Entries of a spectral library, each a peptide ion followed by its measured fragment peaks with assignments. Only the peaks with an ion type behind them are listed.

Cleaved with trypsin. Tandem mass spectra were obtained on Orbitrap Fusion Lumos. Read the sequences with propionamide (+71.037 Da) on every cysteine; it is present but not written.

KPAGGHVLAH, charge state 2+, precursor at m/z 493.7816
picco 141.103 int. 5 "PA-CO internal"
picco 156.077 int. 100 "y1+"
picco 169.098 int. 4 "PA internal"
picco 209.105 int. 7 "y2-H2O+"
picco 209.127 int. 5 "b2-NH3+"
picco 226.156 int. 5 "b2+"
picco 227.114 int. 38 "y2+"
picco 324.184 int. 7 "b7++"
picco 340.200 int. 8 "y3+"
picco 345.692 int. 6 "y7++"
picco 380.725 int. 5 "b8++"
picco 381.209 int. 6 "y8++"
picco 420.201 int. 12 "PAGGH internal"
picco 429.735 int. 44 "y9++"
picco 439.266 int. 7 "y4+"
picco 484.778 int. 9 "prec-H2O++"
picco 485.272 int. 10 "prec-NH3++"
picco 519.270 int. 23 "PAGGHV internal"
picco 548.296 int. 7 "b6+"
picco 576.325 int. 5 "y5+"
picco 619.370 int. 7 "a7+"
picco 647.362 int. 9 "b7+"
picco 690.373 int. 14 "y7+"
picco 742.437 int. 6 "b8-H2O+"
picco 760.451 int. 15 "b8+"
picco 761.412 int. 29 "y8+"
picco 813.472 int. 5 "b9-H2O+"
picco 814.462 int. 6 "b9-NH3+"
picco 831.488 int. 28 "b9+"
picco 858.458 int. 39 "y9+"
Confidence: 0.99

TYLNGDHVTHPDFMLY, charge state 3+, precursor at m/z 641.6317
picco 120.081 int. 4 "immonium F"
picco 136.076 int. 76 "immonium Y"
picco 182.082 int. 97 "y1+"
picco 213.088 int. 17 "PD internal"
picco 228.136 int. 3 "LN internal"
picco 237.124 int. 100 "a2+"
picco 265.119 int. 49 "b2+"
picco 295.166 int. 22 "y2+"
picco 360.157 int. 31 "PDF internal"
picco 378.204 int. 8 "b3+"
picco 400.185 int. 3 "LNGD internal"
picco 491.197 int. 7 "PDFM internal"
picco 569.767 int. 6 "b10++"
picco 664.289 int. 2 "b6+"
picco 666.799 int. 5 "b12-H2O++"
picco 667.299 int. 9 "b12-NH3++"
picco 675.809 int. 80 "b12++"
picco 740.341 int. 7 "b13-H2O++"
picco 740.838 int. 8 "b13-NH3++"
picco 749.344 int. 80 "b13++"
picco 773.357 int. 3 "y13++"
picco 801.363 int. 15 "b7+"
picco 814.864 int. 18 "b14++"
picco 871.395 int. 2 "b15++"
picco 900.425 int. 9 "b8+"
picco 983.464 int. 5 "b9-H2O+"
picco 1001.467 int. 10 "b9+"
picco 1110.531 int. 6 "a10+"
picco 1138.523 int. 28 "b10+"
Confidence: 0.99

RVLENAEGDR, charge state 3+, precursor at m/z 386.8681
picco 157.109 int. 6 "y1-H2O+"
picco 158.093 int. 23 "y1-NH3+"
picco 175.120 int. 99 "y1+"
picco 228.183 int. 13 "a2+"
picco 256.178 int. 32 "b2+"
picco 273.121 int. 12 "y2-NH3+"
picco 274.127 int. 58 "y5++"
picco 290.148 int. 5 "y2+"
picco 330.142 int. 10 "y3-NH3+"
picco 341.268 int. 28 "a3+"
picco 347.169 int. 100 "y3+"
picco 369.263 int. 76 "b3+"
picco 458.201 int. 28 "y4-H2O+"
picco 470.311 int. 21 "a4+"
picco 476.212 int. 48 "y4+"
picco 498.306 int. 57 "b4+"
picco 547.250 int. 20 "y5+"
picco 584.355 int. 12 "a5+"
picco 595.324 int. 11 "b5-NH3+"
picco 612.349 int. 65 "b5+"
picco 655.391 int. 18 "a6+"
picco 666.360 int. 10 "b6-NH3+"
picco 683.386 int. 13 "b6+"
Confidence: 0.99